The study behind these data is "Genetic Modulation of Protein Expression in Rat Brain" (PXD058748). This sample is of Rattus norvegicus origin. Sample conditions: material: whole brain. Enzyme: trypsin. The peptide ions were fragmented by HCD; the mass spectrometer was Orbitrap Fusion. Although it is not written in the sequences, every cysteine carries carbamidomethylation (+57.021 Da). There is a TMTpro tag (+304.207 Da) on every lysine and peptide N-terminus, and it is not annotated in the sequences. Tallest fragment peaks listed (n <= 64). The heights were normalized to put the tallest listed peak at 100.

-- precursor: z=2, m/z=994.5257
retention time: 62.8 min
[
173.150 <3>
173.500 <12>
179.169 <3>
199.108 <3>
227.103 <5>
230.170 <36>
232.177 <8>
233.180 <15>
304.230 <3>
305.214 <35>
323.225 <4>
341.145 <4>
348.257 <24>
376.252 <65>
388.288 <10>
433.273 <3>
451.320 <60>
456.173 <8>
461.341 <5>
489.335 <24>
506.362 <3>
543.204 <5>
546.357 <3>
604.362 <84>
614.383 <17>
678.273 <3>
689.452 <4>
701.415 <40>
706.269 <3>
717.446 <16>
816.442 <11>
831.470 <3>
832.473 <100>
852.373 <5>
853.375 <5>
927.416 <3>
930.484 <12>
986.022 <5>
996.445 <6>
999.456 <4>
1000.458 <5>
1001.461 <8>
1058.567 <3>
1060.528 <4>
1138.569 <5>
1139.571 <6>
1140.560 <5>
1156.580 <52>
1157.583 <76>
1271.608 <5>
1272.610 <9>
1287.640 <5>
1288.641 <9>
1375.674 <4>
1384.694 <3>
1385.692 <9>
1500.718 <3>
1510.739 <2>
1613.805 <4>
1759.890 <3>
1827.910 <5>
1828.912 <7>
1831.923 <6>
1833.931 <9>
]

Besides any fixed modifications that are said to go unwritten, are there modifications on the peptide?
No modifications to list.

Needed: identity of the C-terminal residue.
Lysine, written K.

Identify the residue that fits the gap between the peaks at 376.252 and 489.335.
Difference 113.083, in line with leucine or isoleucine (L/I) (residue mass 113.084).

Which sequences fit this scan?
ALDLDPENDSYK 0.99

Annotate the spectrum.
y(1) +K = 451.320 | y(2) +Y = 614.383 | y(3) +S = 701.415 | y(4) +D = 816.442 | y(5) +N = 930.484 | y(7) +PE = 1156.580 | y(8) +D = 1271.608 | y(9) +L = 1384.694 | b(1) +A = 376.252 | b(2) +L = 489.335 | b(3) +D = 604.362 | b(4) +L = 717.446 | b(5) +D = 832.473 | b(7) +PE = 1058.567 | b(9) +ND = 1287.640 | y(7)-H2O = 1138.569 | a(1) = 348.257 | a(2) = 461.341 | a(4) = 689.452 | prec-NH3 2+ = 986.022 | int PE-CO = 199.108 | int PE = 227.103 | int PEN = 341.145 | int DPEN = 456.173 | int PENDS = 543.204 | int PENDSY = 706.269 | intact tag = 305.214 | y(7)-H2O isotope = 1139.571

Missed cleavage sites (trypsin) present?
Zero.

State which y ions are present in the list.
y1, y2, y3, y4, y5, y7, y8 and y9.

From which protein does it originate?
Small glutamine-rich tetratricopeptide repeat-containing protein beta (Sgtb, Q80W98), residues 179 to 190.